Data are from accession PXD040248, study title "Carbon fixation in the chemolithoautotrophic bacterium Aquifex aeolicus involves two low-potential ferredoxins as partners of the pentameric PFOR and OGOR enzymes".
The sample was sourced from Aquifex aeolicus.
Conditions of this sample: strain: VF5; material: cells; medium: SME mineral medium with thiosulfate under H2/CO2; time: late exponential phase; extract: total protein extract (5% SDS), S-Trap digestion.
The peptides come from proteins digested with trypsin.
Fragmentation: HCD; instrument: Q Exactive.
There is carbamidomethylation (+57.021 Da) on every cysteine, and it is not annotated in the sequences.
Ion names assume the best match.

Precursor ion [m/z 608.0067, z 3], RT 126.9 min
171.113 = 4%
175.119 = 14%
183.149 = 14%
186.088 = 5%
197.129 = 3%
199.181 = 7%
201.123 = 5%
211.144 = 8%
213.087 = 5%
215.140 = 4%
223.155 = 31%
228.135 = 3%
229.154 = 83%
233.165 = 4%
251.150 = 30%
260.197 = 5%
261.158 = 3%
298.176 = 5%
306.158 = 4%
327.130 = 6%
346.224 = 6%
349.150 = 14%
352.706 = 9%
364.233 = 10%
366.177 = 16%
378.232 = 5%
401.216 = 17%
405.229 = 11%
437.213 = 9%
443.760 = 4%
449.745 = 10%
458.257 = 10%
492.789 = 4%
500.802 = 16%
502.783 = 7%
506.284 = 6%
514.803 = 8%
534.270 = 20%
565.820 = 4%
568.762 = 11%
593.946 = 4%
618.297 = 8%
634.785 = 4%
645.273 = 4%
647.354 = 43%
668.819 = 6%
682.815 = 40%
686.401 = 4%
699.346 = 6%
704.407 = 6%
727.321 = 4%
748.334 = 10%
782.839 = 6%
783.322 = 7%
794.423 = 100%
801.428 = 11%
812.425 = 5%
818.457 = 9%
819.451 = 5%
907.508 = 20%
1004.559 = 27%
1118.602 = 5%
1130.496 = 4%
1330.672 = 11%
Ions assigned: 175.12 = y1, 306.16 = y2, 405.23 = y3, 534.27 = y4, 647.35 = y5, 794.42 = y6, 907.51 = y7, 1004.56 = y8, 502.78 = y8^2, 1118.60 = y9, 1330.67 = y11, 251.15 = b2, 364.23 = b3, 704.41 = b6, 352.71 = b6^2, 818.46 = b7, 458.26 = b8^2, 514.80 = b9^2, 346.22 = b3-H2O, 686.40 = b6-H2O, 801.43 = b7-NH3, 401.22 = b7-NH3^2, 449.75 = b8-NH3^2, 506.28 = b9-NH3^2, 223.16 = a2, 183.15 = internal PL-CO, 211.14 = internal PL, 213.09 = internal PD, 233.17 = internal LF-CO, 261.16 = internal LF, 327.13 = internal PDN
Top hit: HILKPDNPLFLEVMR
Match confidence: 99%
Elemental formula: C84H136N22O21S
Theoretical neutral mass: 1820.9971 Da
Bond coverage: 12 of 14
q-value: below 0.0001
From protein: DMSO reductase chain B (dmsB1, O67279)
Position in protein: 215-229
Taxon: Aquifex aeolicus
Residues the ladder does not order: H1-I2, P5-D6